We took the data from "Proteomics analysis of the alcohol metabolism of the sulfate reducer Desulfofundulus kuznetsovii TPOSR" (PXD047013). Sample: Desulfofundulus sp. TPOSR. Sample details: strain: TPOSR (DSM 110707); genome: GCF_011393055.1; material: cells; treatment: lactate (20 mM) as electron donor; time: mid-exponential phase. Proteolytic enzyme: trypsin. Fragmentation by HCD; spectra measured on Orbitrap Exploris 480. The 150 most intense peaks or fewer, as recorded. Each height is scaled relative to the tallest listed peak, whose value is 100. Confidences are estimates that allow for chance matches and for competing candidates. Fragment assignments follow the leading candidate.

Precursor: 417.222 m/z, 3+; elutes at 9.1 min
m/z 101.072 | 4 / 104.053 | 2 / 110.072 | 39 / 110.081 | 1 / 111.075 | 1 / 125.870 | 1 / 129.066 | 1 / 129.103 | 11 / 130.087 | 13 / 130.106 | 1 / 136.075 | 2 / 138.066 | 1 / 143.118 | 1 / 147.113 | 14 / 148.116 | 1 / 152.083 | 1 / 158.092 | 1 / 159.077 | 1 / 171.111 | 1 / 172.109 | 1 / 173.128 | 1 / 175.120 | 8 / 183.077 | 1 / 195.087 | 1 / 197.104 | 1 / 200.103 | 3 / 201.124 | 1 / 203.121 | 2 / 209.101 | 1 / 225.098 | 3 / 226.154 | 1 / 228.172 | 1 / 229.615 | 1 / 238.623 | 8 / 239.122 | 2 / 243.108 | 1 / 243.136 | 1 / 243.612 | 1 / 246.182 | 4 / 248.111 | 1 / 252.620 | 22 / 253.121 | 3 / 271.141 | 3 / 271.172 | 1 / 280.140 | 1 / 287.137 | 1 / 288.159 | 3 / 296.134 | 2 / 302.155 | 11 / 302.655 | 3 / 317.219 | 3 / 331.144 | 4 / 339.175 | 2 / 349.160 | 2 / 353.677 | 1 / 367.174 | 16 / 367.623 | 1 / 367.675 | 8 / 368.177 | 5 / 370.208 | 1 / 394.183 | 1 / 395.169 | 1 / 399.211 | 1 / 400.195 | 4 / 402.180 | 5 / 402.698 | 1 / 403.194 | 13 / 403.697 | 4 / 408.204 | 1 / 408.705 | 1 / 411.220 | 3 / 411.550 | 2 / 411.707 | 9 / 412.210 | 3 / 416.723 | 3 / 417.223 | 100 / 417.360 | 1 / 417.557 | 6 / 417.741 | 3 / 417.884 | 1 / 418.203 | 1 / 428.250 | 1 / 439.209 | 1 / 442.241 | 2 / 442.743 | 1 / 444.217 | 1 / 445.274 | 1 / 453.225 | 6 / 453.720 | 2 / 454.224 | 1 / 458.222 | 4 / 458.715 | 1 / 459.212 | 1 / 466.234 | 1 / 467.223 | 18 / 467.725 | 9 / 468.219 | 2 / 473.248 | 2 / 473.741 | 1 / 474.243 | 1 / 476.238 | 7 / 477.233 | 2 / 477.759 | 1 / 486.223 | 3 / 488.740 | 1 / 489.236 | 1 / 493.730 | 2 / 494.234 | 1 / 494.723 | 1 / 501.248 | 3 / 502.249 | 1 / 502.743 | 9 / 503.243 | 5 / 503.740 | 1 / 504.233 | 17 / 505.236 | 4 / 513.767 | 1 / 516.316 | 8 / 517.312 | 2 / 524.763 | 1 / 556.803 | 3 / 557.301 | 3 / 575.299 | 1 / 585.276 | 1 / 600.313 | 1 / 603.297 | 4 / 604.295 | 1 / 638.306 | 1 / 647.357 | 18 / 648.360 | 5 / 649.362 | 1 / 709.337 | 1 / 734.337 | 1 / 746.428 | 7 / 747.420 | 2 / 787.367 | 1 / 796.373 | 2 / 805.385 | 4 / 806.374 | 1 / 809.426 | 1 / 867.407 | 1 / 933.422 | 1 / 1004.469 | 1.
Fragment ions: 101.072 (immonium Q) | 104.053 (immonium M) | 110.072 (immonium H) | 111.075 (immonium H 13C) | 129.103 (y1-H2O) | 130.087 (y1-NH3) | 130.106 (y1-H2O 13C) | 147.113 (y1) | 148.116 (y1 13C) | 159.077 (internal SA) | 172.109 (internal AQ-CO) | 197.104 (a2) | 200.103 (internal AQ) | 225.098 (b2) | 228.172 (y2-H2O) | 243.612 (b5-H2O++) | 246.182 (y2) | 252.620 (b5++) | 253.121 (b5++ 13C) | 271.141 (internal AQA) | 280.140 (internal AAH) | 296.134 (b3) | 302.155 (b6++) | 302.655 (b6++ 13C) | 317.219 (y3) | 331.144 (internal MAQ) | 349.160 (b4-H2O) | 367.174 (b4) | 368.177 (internal HVM) | 370.208 (internal AQAV) | 394.183 (b8-H2O++) | 402.180 (internal MAQA) | 403.194 (b8++) | 403.697 (b8++ 13C) | 411.220 (precursor-H2O+++) | 417.223 (precursor+++) | 417.557 (precursor+++ 13C) | 428.250 (y4-NH3) | 442.241 (y8++) | 442.743 (y8++ 13C) | 445.274 (y4) | 458.222 (b9-H2O++) | 458.715 (b9-NH3++) | 459.212 (b9-NH3++ 13C) | 467.223 (b9++) | 467.725 (b9++ 13C) | 476.238 (a5) | 477.759 (y9++) | 486.223 (b5-H2O) | 493.730 (b10-H2O++) | 494.234 (b10-H2O++ 13C) | 502.743 (b10++) | 503.243 (b10++ 13C) | 504.233 (b5) | 505.236 (b5 13C) | 516.316 (y5) | 556.803 (y11++) | 557.301 (y11++ 13C) | 603.297 (b6) | 604.295 (b6 13C) | 647.357 (y6) | 648.360 (y6 13C) | 649.362 (y6 13C2) | 734.337 (b7) | 746.428 (y7) | 787.367 (b8-H2O) | 805.385 (b8) | 1004.469 (b10)
Candidates, best first:
- HSAAHVMAQAVK | very strong
Modified residues: none | Theoretical neutral mass: 1248.6397 Da | Explained intensity: 78% | Measured neutral mass: 1248.644 Da | Order taken from the database: none